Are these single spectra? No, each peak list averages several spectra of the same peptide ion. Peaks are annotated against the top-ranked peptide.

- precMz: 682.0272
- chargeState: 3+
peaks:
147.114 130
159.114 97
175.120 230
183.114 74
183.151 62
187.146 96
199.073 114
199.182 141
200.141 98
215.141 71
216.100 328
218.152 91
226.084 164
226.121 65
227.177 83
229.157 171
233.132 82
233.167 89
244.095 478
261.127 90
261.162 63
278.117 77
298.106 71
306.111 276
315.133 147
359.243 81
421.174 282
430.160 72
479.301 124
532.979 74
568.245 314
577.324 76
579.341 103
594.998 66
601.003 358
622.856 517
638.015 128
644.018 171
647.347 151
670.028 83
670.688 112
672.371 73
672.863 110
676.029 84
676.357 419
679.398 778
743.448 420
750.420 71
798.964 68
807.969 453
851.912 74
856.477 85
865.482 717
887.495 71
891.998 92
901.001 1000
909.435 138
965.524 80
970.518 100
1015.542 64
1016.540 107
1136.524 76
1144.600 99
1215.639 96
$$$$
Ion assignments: 175.120 (y1) | 359.243 (y3) | 479.301 (y8^2) | 579.341 (y10^2) | 622.856 (y11^2) | 679.398 (y12^2) | 743.448 (y13^2) | 807.969 (y14^2) | 865.482 (y15^2) | 577.324 (y15^3) | 901.001 (y16^2) | 601.003 (y16^3) | 965.524 (y17^2) | 644.018 (y17^3) | 244.095 (b2) | 315.133 (b3) | 430.160 (b4) | 798.964 (y14-H2O^2) | 856.477 (y15-H2O^2) | 891.998 (y16-H2O^2) | 226.084 (b2-H2O) | 298.106 (b3-NH3) | 216.100 (a2) | 676.029 (prec-H2O^3) | 676.357 (prec-NH3^3)
Suggested sequence: NEADEKLSAELSRLEALR
Certainty: 0.99
Modifications: none
Molecular formula: C85H146N26O32
Calculated monoisotopic mass: 2043.0596 Da
Bond coverage: 11 of 17
From protein: RNA polymerase-associated protein RapA (rapA, P60240)
Protein positions: 908-925
Taxon: Escherichia coli

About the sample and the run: Taxon: Escherichia coli. The fragmentation method was HCD.